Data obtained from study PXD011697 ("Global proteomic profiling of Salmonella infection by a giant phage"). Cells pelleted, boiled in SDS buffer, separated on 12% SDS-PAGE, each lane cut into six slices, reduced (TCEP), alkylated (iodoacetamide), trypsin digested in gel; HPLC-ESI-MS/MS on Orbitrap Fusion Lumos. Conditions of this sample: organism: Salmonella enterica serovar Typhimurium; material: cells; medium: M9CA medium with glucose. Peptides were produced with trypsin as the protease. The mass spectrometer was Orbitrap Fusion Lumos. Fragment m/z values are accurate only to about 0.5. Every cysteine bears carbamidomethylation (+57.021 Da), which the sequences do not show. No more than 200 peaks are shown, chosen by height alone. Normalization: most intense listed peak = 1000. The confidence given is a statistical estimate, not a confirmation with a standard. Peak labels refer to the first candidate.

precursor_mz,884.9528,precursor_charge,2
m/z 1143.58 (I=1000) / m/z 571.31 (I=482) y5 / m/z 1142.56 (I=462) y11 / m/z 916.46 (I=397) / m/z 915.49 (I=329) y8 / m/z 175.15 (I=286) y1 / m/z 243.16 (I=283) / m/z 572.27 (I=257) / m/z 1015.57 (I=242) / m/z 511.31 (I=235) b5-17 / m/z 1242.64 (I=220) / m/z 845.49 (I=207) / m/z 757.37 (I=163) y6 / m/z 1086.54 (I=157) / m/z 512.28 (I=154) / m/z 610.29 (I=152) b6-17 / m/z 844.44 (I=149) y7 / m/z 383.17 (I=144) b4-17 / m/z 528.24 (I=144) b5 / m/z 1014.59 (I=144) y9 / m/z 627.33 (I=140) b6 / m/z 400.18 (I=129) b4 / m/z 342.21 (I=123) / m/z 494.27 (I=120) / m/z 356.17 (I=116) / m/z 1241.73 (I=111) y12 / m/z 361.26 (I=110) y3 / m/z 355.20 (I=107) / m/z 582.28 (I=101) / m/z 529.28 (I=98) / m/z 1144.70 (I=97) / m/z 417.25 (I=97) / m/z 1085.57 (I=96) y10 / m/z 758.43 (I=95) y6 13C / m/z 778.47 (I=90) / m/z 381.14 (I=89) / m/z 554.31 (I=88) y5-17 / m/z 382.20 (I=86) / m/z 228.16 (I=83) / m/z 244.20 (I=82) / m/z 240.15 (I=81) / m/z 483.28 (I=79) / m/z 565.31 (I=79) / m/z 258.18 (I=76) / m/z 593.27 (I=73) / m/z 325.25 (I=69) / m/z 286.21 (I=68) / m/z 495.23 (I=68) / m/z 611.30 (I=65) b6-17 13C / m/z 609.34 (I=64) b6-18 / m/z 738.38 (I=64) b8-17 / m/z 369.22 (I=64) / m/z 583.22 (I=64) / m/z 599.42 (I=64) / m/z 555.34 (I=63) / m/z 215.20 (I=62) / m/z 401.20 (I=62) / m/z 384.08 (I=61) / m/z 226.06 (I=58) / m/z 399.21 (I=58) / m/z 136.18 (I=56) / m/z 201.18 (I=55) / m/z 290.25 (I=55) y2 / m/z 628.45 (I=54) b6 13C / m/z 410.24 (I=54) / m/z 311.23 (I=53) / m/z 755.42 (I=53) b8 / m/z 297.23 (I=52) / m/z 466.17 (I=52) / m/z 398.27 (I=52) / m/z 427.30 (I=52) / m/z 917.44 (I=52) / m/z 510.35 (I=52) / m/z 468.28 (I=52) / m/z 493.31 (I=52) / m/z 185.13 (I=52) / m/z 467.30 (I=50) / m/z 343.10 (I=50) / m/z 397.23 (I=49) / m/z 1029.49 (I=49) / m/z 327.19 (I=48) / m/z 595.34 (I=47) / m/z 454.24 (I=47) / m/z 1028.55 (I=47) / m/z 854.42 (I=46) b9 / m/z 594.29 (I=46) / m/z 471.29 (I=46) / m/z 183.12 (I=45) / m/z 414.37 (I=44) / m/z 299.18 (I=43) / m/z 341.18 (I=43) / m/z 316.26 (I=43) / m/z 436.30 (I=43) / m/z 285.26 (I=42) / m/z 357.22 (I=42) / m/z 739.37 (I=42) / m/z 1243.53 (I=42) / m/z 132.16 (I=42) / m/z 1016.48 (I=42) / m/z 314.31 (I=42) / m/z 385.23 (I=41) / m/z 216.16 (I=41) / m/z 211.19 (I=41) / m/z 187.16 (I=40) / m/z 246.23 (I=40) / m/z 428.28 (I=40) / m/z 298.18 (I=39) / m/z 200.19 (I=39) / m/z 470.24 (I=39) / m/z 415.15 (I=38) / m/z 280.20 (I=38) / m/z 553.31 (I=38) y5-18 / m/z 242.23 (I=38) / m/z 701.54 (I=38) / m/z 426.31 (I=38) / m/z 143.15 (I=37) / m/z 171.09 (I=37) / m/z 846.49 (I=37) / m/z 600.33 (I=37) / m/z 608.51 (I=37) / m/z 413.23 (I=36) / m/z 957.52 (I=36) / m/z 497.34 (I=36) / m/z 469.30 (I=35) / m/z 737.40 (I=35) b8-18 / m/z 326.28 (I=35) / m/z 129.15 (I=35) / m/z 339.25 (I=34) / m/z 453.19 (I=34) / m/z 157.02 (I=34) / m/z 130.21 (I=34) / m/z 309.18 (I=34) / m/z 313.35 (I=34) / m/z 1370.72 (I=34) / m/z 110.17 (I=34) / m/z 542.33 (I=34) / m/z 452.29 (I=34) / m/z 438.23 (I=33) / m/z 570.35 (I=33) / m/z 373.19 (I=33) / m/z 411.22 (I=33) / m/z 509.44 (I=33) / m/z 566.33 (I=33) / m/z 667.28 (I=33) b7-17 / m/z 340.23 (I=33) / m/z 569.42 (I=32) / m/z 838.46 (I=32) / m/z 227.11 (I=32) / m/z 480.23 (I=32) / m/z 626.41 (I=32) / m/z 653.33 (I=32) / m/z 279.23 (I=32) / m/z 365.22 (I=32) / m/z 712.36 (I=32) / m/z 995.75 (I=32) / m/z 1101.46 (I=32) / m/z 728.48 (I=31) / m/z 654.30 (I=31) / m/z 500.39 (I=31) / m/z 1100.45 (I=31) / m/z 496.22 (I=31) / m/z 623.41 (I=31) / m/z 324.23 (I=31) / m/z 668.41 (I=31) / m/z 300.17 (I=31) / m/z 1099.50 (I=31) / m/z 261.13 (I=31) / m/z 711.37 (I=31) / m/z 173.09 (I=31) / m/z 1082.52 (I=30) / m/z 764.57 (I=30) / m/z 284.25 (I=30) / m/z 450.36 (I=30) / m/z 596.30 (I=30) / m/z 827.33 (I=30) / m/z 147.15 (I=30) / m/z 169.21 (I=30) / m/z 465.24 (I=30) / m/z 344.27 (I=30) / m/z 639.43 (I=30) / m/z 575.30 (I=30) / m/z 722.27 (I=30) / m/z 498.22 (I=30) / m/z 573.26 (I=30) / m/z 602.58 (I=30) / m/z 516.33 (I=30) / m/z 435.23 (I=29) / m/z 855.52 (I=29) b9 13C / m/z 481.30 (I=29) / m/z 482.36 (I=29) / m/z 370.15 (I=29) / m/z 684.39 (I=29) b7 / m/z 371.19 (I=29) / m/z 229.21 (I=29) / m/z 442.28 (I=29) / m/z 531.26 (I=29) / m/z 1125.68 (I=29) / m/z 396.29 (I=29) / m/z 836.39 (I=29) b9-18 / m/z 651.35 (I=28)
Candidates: {"NGIS[Formyl]QVGAVASWPIADR": "fair, 65%", "[Formyl]-NGISQVGAVASWPIADR": "speculative, 15%"}
The site of the modification is ambiguous.
Precursor neutral mass: 1767.891 Da